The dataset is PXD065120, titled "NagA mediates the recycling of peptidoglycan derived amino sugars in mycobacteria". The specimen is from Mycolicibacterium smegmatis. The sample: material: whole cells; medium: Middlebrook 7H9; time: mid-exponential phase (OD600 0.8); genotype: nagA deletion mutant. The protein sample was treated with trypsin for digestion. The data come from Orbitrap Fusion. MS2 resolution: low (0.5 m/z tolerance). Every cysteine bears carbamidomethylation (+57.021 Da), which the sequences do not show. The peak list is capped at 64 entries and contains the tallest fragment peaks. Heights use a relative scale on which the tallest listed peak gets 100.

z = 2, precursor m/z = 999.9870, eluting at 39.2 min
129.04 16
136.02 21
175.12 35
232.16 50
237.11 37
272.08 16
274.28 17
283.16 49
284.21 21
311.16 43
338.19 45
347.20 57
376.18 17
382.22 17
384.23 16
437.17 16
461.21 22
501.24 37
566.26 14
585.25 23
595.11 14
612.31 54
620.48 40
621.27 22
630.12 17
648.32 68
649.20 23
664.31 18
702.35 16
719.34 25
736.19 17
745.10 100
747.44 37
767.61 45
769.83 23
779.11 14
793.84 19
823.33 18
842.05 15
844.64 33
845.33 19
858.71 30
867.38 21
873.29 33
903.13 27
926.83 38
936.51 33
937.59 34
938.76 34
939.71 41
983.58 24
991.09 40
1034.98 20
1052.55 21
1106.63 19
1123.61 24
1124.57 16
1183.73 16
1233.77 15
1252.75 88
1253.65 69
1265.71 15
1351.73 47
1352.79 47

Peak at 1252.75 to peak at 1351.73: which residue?
They sit 98.98 apart, and that matches valine (V) (residue mass 99.07).

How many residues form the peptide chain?
Residues: 17.

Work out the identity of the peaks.
175.12	y1+
274.28	y2+
501.24	y4+
767.61	y6+
937.59	y8+
1052.55	y9+
1123.61	y10+
1252.75	y11+
1351.73	y12+
745.10	y13++
926.83	y16++
311.16	b2+
382.22	b3+
648.32	b5+
747.44	b6+
1106.63	y10-NH3+
283.16	a2+
719.34	a6+
991.09	precursor-H2O++
136.02	imm Y
649.20	b5+ isotope
1124.57	y10+ isotope
1253.65	y11+ isotope
1352.79	y12+ isotope

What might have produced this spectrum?
FYAEHVEADAVHEQVVR - 99%

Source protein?
Iron-containing redox enzyme family protein (MSMEG_1773, A0QTA7), residues 271 to 287 (other genes whose proteins hold it: 1).

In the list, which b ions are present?
b2, b3, b5 and b6.